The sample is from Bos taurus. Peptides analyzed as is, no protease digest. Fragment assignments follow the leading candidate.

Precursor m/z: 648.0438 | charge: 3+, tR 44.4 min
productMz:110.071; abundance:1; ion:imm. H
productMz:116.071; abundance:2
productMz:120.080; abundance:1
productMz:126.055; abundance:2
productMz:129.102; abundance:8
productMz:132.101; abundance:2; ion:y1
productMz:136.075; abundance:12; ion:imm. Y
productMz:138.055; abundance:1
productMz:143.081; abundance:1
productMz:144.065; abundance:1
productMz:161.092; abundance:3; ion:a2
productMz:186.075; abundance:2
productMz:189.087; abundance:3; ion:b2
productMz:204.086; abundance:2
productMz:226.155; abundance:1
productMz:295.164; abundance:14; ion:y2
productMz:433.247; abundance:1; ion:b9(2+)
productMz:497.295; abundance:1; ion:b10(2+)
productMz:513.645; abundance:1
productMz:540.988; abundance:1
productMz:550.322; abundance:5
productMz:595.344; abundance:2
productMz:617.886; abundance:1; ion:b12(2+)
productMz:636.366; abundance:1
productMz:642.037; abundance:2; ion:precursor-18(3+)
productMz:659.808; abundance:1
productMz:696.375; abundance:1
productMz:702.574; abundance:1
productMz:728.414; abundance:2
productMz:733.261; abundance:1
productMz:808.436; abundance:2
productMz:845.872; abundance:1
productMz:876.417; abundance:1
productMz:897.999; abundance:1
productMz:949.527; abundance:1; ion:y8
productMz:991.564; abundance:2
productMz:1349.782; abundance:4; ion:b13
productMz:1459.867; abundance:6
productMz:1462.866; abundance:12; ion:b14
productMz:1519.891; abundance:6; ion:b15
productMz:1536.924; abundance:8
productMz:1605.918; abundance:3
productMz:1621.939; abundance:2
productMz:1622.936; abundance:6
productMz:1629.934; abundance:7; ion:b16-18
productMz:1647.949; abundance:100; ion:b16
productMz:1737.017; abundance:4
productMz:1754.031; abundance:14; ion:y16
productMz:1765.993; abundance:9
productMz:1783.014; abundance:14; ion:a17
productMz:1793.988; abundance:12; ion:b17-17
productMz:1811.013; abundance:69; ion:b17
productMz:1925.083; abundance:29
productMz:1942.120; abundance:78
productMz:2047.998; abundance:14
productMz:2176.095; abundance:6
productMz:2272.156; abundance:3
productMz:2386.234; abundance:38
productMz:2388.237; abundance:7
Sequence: STGGKLIAHKKLDIGQYL, almost certain
Mods: none
Precursor mass error: +2.5 ppm
Bond coverage: 9 of 17
Protein match: FAT atypical cadherin 1 (FAT1, A0A3Q1M5W5)
Protein positions: 3594-3611
Residues the ladder does not order: S1-T2, G3-H9, K11-L12